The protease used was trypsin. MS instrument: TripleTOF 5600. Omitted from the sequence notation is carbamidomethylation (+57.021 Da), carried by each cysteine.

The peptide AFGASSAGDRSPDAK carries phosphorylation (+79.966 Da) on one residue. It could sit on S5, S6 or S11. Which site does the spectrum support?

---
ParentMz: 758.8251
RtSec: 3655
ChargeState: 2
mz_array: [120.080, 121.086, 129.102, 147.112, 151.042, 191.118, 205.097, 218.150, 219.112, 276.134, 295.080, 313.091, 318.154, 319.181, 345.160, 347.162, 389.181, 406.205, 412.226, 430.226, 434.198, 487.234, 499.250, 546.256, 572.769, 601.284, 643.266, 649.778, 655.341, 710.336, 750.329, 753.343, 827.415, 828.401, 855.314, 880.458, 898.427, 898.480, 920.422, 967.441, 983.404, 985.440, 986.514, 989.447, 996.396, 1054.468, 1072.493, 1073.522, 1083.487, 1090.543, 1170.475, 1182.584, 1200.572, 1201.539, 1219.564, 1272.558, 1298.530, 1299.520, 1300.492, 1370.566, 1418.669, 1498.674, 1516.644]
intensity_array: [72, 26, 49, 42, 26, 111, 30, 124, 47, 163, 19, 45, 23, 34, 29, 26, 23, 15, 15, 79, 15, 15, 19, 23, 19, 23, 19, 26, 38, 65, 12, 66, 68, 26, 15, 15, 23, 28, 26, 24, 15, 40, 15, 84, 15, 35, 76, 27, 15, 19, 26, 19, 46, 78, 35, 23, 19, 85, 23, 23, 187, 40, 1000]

Modified at S11: AFGASSAGDRS[+79.9663]PDAK. There is a fit between y6 at 753.343, b10 at 920.422 and y9 at 996.396 and S11, and none between y6 at 753.343, b10 at 920.422 and y9 at 996.396 and S6. y6 at 753.343, b10 at 920.422 and y9 at 996.396 will fit S11 but will not fit S5.

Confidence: 0.99
Annotation: 120.080 -> immonium F, 129.102 -> y1-H2O, 147.112 -> y1, 191.118 -> a2, 218.150 -> y2, 219.112 -> b2, 276.134 -> b3, 406.205 -> a5, 412.226 -> y4-H2O, 430.226 -> y4, 434.198 -> b5, 499.250 -> y5-H3PO4, 649.778 -> y13^2, 655.341 -> y6-H3PO4, 753.343 -> y6, 827.415 -> y8-H3PO4, 898.427 -> y9-H3PO4, 920.422 -> b10, 989.447 -> b11-H3PO4, 996.396 -> y9, 1072.493 -> y11-H3PO4, 1170.475 -> y11, 1200.572 -> y13-H3PO4, 1201.539 -> b13-H3PO4, 1272.558 -> b14-H3PO4, 1298.530 -> y13, 1299.520 -> b13, 1516.644 -> prec